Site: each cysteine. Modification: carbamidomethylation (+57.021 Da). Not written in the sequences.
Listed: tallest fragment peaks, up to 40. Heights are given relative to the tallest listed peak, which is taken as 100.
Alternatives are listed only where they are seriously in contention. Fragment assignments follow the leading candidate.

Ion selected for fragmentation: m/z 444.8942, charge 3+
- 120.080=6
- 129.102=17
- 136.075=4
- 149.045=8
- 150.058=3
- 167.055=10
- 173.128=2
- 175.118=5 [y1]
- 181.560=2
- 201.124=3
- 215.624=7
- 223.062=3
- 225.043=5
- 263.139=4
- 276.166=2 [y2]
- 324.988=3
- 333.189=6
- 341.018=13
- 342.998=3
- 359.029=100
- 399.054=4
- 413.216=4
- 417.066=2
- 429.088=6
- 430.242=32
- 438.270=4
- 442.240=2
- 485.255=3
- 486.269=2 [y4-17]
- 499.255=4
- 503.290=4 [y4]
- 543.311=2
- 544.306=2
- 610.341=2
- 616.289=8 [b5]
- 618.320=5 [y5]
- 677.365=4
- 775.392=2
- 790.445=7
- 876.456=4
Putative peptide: RLACDVDQVTR
Confidence: 0.90
Runners-up: none in contention
Mods: only the fixed ones
Elemental formula: C53H93N19O19S
Monoisotopic mass: 1331.6616 Da
Matched intensity: 9%
Bonds covered: 5 of 10
Protein match: DNA-dependent protein kinase catalytic subunit (PRKDC, P78527)
Position in protein: 971-981
Measured neutral mass: 1331.661 Da
Peptide ends: one end was not made by the enzyme

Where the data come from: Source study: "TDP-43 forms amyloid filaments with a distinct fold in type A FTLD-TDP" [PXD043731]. The origin of the sample is Homo sapiens. The protein sample was treated with chymotrypsin for digestion. Precursors were fragmented using HCD; instrument: Orbitrap Eclipse.